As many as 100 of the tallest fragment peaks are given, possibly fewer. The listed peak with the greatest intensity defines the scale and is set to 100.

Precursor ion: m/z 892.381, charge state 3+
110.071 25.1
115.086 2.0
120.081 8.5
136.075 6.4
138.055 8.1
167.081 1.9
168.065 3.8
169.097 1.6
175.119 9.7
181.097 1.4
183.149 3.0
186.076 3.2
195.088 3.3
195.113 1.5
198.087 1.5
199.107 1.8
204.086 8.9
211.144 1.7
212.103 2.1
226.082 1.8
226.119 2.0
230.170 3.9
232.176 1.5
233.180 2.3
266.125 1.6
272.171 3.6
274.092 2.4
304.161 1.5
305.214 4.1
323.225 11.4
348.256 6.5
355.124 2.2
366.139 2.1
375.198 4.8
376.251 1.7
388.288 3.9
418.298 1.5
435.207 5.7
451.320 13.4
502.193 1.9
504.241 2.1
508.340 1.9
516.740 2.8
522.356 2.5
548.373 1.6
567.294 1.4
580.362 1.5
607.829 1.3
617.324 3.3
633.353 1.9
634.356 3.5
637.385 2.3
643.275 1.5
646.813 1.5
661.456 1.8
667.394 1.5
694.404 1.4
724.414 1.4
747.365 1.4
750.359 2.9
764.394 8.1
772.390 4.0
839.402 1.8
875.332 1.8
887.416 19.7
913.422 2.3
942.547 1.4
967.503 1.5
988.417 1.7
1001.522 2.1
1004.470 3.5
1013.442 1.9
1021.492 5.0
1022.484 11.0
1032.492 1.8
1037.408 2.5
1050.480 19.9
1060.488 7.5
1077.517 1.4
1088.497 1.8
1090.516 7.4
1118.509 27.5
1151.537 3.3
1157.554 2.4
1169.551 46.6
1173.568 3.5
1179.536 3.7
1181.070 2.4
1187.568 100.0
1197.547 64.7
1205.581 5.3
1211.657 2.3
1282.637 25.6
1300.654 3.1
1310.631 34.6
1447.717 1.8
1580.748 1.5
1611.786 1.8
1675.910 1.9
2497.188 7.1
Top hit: [TMTpro]-HGAS[Phospho]DDYFIPS[Phospho]QEFLEAER
P(correct): 75%
Next best: [TMTpro]-HGASDDY[Phospho]FIPS[Phospho]QEFLEAER - 25%
From protein: SPARC-like protein 1 (Sparcl1, P24054)
Protein positions: 330-348
Assignments, assuming the first:
110.071,imm(H)
120.081,imm(F)
136.075,imm(Y)
175.119,y1+
304.161,y2+
305.214,intact tag
375.198,y3+
435.207,b6-H3PO4++
504.241,y4+
516.740,b7-H3PO4++
617.324,y5+
643.275,y10++
646.813,b9-H3PO4++
747.365,y6-NH3+
764.394,y6+
1004.470,y8-NH3+
1021.492,y8+
1090.516,y9-H3PO4+
1179.536,b8-H3PO4+
1187.568,y10-H3PO4+
1300.654,y11-H3PO4+
1447.717,y12-H3PO4+

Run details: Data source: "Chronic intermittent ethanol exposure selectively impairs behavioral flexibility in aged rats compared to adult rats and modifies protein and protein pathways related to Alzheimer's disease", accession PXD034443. Biological source: Rattus norvegicus. Sample details: material: hippocampus; time: aged (70 weeks old at start); extract: phosphopeptide enrichment; tmt mix: ethanol gavage and water gavage rats; fraction: 4. The proteins were cleaved with trypsin. The spectra were recorded on Q Exactive HF.